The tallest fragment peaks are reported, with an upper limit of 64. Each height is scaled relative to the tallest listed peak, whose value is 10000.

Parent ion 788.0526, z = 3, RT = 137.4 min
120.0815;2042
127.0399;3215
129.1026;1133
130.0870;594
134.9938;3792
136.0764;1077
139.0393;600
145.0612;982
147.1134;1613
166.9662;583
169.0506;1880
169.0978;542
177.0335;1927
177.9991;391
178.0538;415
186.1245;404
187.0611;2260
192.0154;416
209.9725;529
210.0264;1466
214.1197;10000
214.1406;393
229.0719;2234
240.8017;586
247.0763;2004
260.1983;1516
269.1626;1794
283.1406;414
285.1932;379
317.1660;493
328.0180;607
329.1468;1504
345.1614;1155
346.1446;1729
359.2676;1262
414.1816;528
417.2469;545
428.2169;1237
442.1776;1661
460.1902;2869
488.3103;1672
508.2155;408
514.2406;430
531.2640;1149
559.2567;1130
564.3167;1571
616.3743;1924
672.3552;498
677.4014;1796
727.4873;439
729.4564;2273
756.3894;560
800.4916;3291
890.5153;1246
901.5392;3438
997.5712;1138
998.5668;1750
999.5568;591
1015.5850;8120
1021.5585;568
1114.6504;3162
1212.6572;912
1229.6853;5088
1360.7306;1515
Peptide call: M(+15.99)AEEGIAAGGVMDVNTALQEVLK
Confidence in the match: moderate
Also possible: MAEEGIAAGGVM(+15.99)DVNTALQEVLK (very weak)
Localization is not certain.
Taxon: Homo sapiens
Assignments under the best match: [(129.1026, "y1-H2O"), (130.0870, "y1-NH3"), (147.1134, "y1"), (214.1197, "GGV internal"), (260.1983, "y2"), (329.1468, "DVN internal"), (345.1614, "GGVM internal"), (346.1446, "VMD internal"), (359.2676, "y3"), (460.1902, "MDVN internal"), (488.3103, "y4"), (616.3743, "y5"), (672.3552, "y12-NH3^2"), (729.4564, "y6"), (800.4916, "y7"), (901.5392, "y8"), (997.5712, "y9-H2O"), (998.5668, "y9-NH3"), (1015.5850, "y9"), (1114.6504, "y10"), (1212.6572, "y11-NH3"), (1229.6853, "y11"), (1360.7306, "y12")]

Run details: In terms of species, the sample is from Homo sapiens. Affinity purification of tagged Nematostella GW182 constructs (full length, CED domain, CED tryptophan-to-alanine mutant, CED deletion, DNAJ fragment) or GST from HEK293 cell lysates, followed by LC-MS/MS on a Q Exactive. Sample details: strain: HEK293; material: cells; method: affinity purification LC-MS/MS, Q Exactive; treatment: Nematostella GW182 full-length bait. Enzyme: trypsin. Fragmentation | HCD.